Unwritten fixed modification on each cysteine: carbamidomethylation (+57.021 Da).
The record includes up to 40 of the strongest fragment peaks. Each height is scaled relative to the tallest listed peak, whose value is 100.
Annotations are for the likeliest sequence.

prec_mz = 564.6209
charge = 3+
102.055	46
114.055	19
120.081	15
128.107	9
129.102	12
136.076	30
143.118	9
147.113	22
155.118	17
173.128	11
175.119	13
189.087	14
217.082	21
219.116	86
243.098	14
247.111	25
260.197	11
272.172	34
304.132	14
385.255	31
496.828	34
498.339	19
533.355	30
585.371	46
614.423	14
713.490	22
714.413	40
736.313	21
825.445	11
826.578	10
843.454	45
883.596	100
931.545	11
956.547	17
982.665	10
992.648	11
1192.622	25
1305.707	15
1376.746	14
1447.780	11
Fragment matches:
imm E 102.055
y5 585.371
y7 843.454
y6 714.413
y2 272.172
y3 385.255
imm Y 136.076
b6 736.313
b2 217.082
y4 498.339
y8 956.547
a2 189.087
y1 175.119
y7-H2O 825.445
Peptide call: SELDQYLEESLLPR - 0.99
Modified residues: none | Molecular formula: C74H118N18O27 | Mass error: -0.3 ppm | Intensity explained: 40% | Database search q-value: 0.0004 | Order not shown by the fragments: S1-E2, L3-Y6

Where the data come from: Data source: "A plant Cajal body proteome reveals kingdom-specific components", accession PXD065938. The sample was obtained from Nicotiana benthamiana. Sample details: material: leaf nuclear fractions and isolated Cajal bodies; extract: fluorescence-activated sorted nuclei and particles, crosslink reversed; method: label-free, Orbitrap Exploris 480, top20 HCD; pooled peak list. Proteolytic enzyme: trypsin. Multiply charged fragments may be listed at their singly charged m/z, since the data were charge-deconvoluted.